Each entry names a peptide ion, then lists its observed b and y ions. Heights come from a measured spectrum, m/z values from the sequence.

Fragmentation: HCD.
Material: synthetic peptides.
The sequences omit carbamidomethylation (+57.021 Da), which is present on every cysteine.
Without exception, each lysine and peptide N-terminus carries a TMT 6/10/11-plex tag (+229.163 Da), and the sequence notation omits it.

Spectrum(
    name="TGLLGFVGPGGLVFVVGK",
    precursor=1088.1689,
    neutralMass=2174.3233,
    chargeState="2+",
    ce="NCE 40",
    peaks={331.218: (19, "b(1)"), 376.276: (33, "y(1)"), 388.239: (48, "b(2)"), 433.297: (71, "y(2)"), 501.323: (86, "b(3)"), 532.366: (55, "y(3)"), 614.407: (57, "b(4)"), 631.434: (28, "y(4)"), 671.429: (85, "b(5)"), 778.502: (44, "y(5)"), 781.469: (2, "y(14)++"), 818.497: (100, "b(6)"), 877.571: (17, "y(6)"), 917.566: (63, "b(7)"), 974.587: (45, "b(8)"), 990.655: (4, "y(7)"), 1047.676: (8, "y(8)"), 1104.698: (6, "y(9)"), 1128.661: (6, "b(10)"), 1185.683: (20, "b(11)"), 1201.751: (20, "y(10)"), 1258.772: (34, "y(11)"), 1298.767: (17, "b(12)"), 1357.840: (10, "y(12)"), 1397.835: (11, "b(13)"), 1504.909: (3, "y(13)"), 1544.904: (9, "b(14)"), 1561.930: (7, "y(14)"), 1643.972: (4, "b(15)"), 1675.014: (4, "y(15)"), 1743.041: (2, "b(16)"), 1845.120: (1, "y(17)")}
)

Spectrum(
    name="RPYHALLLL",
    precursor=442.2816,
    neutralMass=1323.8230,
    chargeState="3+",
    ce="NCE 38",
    peaks={132.102: (12, "y(1)"), 245.186: (4, "y(2)"), 386.271: (2, "b(1)"), 392.227: (34, "b(4)++"), 427.745: (100, "b(5)++"), 470.287: (29, "y(8)++"), 484.287: (86, "b(6)++"), 540.829: (18, "b(7)++"), 783.446: (2, "b(4)"), 854.483: (2, "b(5)"), 967.568: (2, "b(6)")}
)

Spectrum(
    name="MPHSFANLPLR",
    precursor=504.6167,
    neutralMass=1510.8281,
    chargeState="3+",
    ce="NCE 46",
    peaks={175.119: (35, "y(1)"), 193.132: (3, "y(3)++"), 288.203: (3, "y(2)"), 298.165: (29, "b(3)++"), 341.681: (20, "b(4)++"), 361.211: (100, "b(1)"), 385.256: (21, "y(3)"), 415.215: (4, "b(5)++"), 450.734: (2, "b(6)++"), 458.263: (33, "b(2)"), 459.264: (6, "y(8)++"), 498.340: (8, "y(4)"), 507.755: (1, "b(7)++"), 595.322: (9, "b(3)"), 612.383: (10, "y(5)"), 682.354: (3, "b(4)"), 683.420: (14, "y(6)"), 830.488: (7, "y(7)"), 917.520: (7, "y(8)")}
)

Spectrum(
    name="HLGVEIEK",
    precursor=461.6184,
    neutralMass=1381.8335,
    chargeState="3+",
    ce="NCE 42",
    peaks={184.118: (10, "b(1)++"), 240.660: (17, "b(2)++"), 269.171: (67, "b(3)++"), 318.705: (8, "b(4)++"), 367.229: (100, "b(1)"), 374.226: (1, "y(4)++"), 376.276: (53, "y(1)"), 383.226: (6, "b(5)++"), 480.313: (19, "b(2)"), 505.318: (48, "y(2)"), 537.335: (53, "b(3)"), 618.402: (14, "y(3)"), 636.403: (12, "b(4)"), 747.445: (6, "y(4)"), 765.446: (8, "b(5)")}
)

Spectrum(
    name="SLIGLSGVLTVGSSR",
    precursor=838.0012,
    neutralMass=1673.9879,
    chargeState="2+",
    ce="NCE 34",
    peaks={175.119: (26, "y(1)"), 262.151: (6, "y(2)"), 317.202: (64, "b(1)"), 349.183: (4, "y(3)"), 406.204: (18, "y(4)"), 430.286: (100, "b(2)"), 505.273: (11, "y(5)"), 543.370: (91, "b(3)"), 600.392: (42, "b(4)"), 606.321: (13, "y(6)"), 713.476: (38, "b(5)"), 719.405: (15, "y(7)"), 800.508: (20, "b(6)"), 818.473: (5, "y(8)"), 857.529: (21, "b(7)"), 875.495: (24, "y(9)"), 956.598: (23, "b(8)"), 962.527: (35, "y(10)"), 1069.682: (13, "b(9)"), 1075.611: (10, "y(11)"), 1132.632: (66, "y(12)"), 1170.729: (7, "b(10)"), 1245.716: (29, "y(13)"), 1358.800: (11, "y(14)"), 1413.851: (1, "b(13)")}
)

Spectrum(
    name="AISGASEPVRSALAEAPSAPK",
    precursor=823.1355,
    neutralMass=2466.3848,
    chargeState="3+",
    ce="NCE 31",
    peaks={237.168: (2, "y(2)++"), 301.207: (32, "b(1)"), 316.202: (5, "y(4)++"), 364.729: (18, "y(5)++"), 376.276: (14, "y(1)"), 400.247: (2, "y(6)++"), 414.291: (33, "b(2)"), 473.328: (96, "y(2)"), 501.323: (12, "b(3)"), 544.366: (13, "y(3)"), 558.345: (5, "b(4)"), 599.343: (18, "b(10)++"), 629.382: (10, "b(5)"), 631.398: (10, "y(4)"), 642.859: (8, "b(11)++"), 678.378: (9, "b(12)++"), 713.914: (4, "y(12)++"), 716.414: (8, "b(6)"), 728.450: (89, "y(5)"), 734.920: (14, "b(13)++"), 770.438: (16, "b(14)++"), 799.488: (40, "y(6)"), 811.975: (78, "y(14)++"), 834.960: (87, "b(15)++"), 845.457: (65, "b(7)"), 870.478: (100, "b(16)++"), 876.496: (4, "y(15)++"), 919.004: (7, "b(17)++"), 920.012: (13, "y(16)++"), 928.530: (12, "y(7)"), 955.531: (7, "y(17)++"), 962.521: (25, "b(18)++"), 984.042: (33, "y(18)++"), 998.039: (55, "b(19)++"), 999.567: (12, "y(8)"), 1027.558: (60, "y(19)++"), 1041.578: (7, "b(9)"), 1084.100: (39, "y(20)++"), 1112.651: (5, "y(9)"), 1183.688: (4, "y(10)"), 1270.720: (8, "y(11)"), 1668.912: (4, "b(15)"), 1739.949: (7, "b(16)")}
)

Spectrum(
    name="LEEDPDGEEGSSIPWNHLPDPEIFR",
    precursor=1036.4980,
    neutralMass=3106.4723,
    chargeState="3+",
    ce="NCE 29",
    peaks={175.119: (5, "y(1)"), 322.187: (2, "y(2)"), 343.254: (4, "b(1)"), 435.271: (5, "y(3)"), 472.297: (4, "b(2)"), 562.298: (1, "y(9)++"), 601.339: (5, "b(3)"), 619.320: (3, "y(10)++"), 661.367: (100, "y(5)"), 716.366: (52, "b(4)"), 760.886: (26, "y(12)++"), 776.394: (2, "y(6)"), 813.419: (2, "b(5)"), 817.428: (3, "y(13)++"), 873.446: (52, "y(7)"), 928.446: (20, "b(6)"), 932.971: (1, "y(16)++"), 985.468: (6, "b(7)"), 986.531: (15, "y(8)"), 1061.482: (12, "b(17)++"), 1090.524: (2, "y(19)++"), 1114.510: (14, "b(8)"), 1118.024: (9, "b(18)++"), 1123.589: (11, "y(9)"), 1196.564: (5, "y(21)++"), 1224.064: (13, "b(20)++"), 1237.632: (6, "y(10)"), 1243.553: (7, "b(9)"), 1300.574: (4, "b(10)"), 1337.111: (1, "b(22)++"), 1387.606: (3, "b(11)"), 1423.712: (3, "y(11)"), 1474.638: (15, "b(12)"), 1520.765: (32, "y(12)"), 1587.722: (23, "b(13)"), 1870.854: (1, "b(15)"), 1984.897: (2, "b(16)")}
)

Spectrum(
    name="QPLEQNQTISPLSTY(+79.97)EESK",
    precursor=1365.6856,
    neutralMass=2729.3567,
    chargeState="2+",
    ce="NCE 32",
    peaks={358.229: (100, "b(1)"), 376.276: (28, "y(1)"), 455.282: (6, "b(2)"), 463.308: (30, "y(2)"), 568.366: (20, "b(3)"), 592.350: (15, "y(3)"), 697.408: (31, "b(4)"), 721.393: (11, "y(4)"), 825.467: (20, "b(5)"), 939.510: (14, "b(6)"), 964.423: (9, "y(5)"), 1065.470: (12, "y(6)"), 1067.568: (21, "b(7)"), 1152.502: (22, "y(7)"), 1168.616: (22, "b(8)"), 1187.075: (10, "y(18)++"), 1281.700: (33, "b(9)"), 1362.639: (41, "y(9)"), 1368.732: (28, "b(10)"), 1449.671: (44, "y(10)"), 1562.755: (9, "y(11)"), 1578.869: (8, "b(12)"), 1663.803: (11, "y(12)"), 1665.901: (5, "b(13)")}
)

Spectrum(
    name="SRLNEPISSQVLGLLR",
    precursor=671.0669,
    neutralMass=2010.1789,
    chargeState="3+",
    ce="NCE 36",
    peaks={175.119: (67, "y(1)"), 350.719: (17, "b(4)++"), 415.240: (100, "b(5)++"), 458.309: (33, "y(4)"), 463.766: (67, "b(6)++"), 520.309: (50, "b(7)++"), 563.825: (33, "b(8)++"), 571.393: (50, "y(5)"), 607.341: (17, "b(9)++"), 720.904: (67, "b(11)++"), 777.446: (17, "b(12)++"), 798.520: (17, "y(7)"), 805.957: (67, "b(13)++"), 862.499: (17, "b(14)++"), 885.552: (50, "y(8)"), 919.041: (17, "b(15)++"), 972.584: (100, "y(9)"), 1085.668: (17, "y(10)"), 1182.720: (100, "y(11)")}
)

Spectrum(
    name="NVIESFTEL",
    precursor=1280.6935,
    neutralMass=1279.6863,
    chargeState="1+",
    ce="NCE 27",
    peaks={344.213: (18, "b(1)"), 443.282: (52, "b(2)"), 556.366: (73, "b(3)"), 685.408: (100, "b(4)"), 772.440: (63, "b(5)"), 919.509: (68, "b(6)"), 1020.556: (57, "b(7)"), 1149.599: (82, "b(8)")}
)